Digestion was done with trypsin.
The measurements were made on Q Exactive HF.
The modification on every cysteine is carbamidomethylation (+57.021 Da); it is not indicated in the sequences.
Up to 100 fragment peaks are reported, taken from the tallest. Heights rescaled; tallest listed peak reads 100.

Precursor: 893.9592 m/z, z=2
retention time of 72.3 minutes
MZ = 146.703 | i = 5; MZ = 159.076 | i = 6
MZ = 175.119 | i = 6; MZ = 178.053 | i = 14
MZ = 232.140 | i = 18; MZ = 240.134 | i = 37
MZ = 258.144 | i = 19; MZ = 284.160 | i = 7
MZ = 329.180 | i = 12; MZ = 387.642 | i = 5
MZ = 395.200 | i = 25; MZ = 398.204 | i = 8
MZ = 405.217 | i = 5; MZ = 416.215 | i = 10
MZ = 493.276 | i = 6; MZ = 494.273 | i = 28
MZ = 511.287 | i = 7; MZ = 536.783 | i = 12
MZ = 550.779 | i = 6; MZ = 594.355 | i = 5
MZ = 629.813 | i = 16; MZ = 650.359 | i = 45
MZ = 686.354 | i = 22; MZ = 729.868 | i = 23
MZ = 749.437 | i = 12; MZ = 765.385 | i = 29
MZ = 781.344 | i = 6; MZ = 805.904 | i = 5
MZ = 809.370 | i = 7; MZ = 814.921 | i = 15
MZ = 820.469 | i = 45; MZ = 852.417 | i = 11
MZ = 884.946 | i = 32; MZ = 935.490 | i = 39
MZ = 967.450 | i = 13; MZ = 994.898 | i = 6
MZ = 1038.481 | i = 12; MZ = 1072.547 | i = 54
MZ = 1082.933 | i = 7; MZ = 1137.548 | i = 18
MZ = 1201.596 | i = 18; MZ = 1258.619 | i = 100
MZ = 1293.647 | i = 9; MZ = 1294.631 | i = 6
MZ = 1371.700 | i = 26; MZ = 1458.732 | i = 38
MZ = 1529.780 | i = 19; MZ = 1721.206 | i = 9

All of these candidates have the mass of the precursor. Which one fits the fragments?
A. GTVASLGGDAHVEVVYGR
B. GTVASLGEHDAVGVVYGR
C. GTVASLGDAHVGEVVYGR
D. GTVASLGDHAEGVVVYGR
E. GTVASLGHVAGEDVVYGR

Option B. Matches (b and y ions) = 19 for A, 29 for B, 19 for C, 21 for D and 19 for E.

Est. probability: 99%
Fragment matches: 175.119 y1 +R, 232.140 y2 +G, 395.200 y3 +Y, 494.273 y4 +V, 650.359 y6 +GV, 749.437 y7 +V, 820.469 y8 +A, 935.490 y9 +D, 1072.547 y10 +H, 536.783 y10++, 1201.596 y11 +E, 1258.619 y12 +G, 629.813 y12++, 1371.700 y13 +L, 686.354 y13++, 1458.732 y14 +S, 729.868 y14++, 1529.780 y15 +A, 765.385 y15++, 814.921 y16++ +V, 159.076 b2 +GT, 258.144 b3 +V, 329.180 b4 +A, 416.215 b5 +S, 852.417 b9, 967.450 b10 +D, 1038.481 b11 +A, 1137.548 b12 +V, 1293.647 b14 +GV, 805.904 y16-H2O++, 240.134 b3-H2O, 398.204 b5-H2O, 511.287 b6-H2O, 884.946 precursor-H2O++